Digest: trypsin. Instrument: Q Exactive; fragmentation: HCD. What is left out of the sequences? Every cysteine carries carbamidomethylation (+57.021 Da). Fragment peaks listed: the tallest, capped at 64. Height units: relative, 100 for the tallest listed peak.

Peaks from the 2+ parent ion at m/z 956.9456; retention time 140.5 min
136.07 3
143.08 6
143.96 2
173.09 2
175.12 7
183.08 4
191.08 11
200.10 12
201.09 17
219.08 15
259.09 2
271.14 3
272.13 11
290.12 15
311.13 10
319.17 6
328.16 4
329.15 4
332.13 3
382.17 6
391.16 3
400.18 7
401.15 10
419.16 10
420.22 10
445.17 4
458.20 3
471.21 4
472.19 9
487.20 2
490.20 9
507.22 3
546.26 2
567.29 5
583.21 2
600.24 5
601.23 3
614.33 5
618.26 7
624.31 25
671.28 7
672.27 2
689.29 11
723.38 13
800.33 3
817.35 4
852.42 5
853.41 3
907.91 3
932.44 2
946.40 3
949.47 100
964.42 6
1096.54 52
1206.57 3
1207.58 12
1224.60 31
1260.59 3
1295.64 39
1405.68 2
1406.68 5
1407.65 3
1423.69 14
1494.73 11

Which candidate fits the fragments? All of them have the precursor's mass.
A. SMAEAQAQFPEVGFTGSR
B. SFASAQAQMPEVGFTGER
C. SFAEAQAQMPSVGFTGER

A

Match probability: 99%
What each peak is:
175.12,y1
319.17,y3
420.22,y4
567.29,y5
624.31,y6
723.38,y7
852.42,y8
949.47,y9
1096.54,y10
1224.60,y11
1295.64,y12
1423.69,y13
1494.73,y14
219.08,b2
290.12,b3
419.16,b4
490.20,b5
618.26,b6
689.29,b7
817.35,b8
964.42,b9
932.44,y9-NH3
1207.58,y11-NH3
1405.68,y13-H2O
1406.68,y13-NH3
401.15,b4-H2O
472.19,b5-H2O
601.23,b6-NH3
671.28,b7-H2O
800.33,b8-NH3
191.08,a2
391.16,a4
173.09,AE-CO internal
183.08,AE-H2O internal
200.10,AQ internal
201.09,AE internal
271.14,AQA internal
311.13,EAQ-H2O internal
328.16,QAQ internal
329.15,EAQ internal
332.13,MAE internal
400.18,AEAQ internal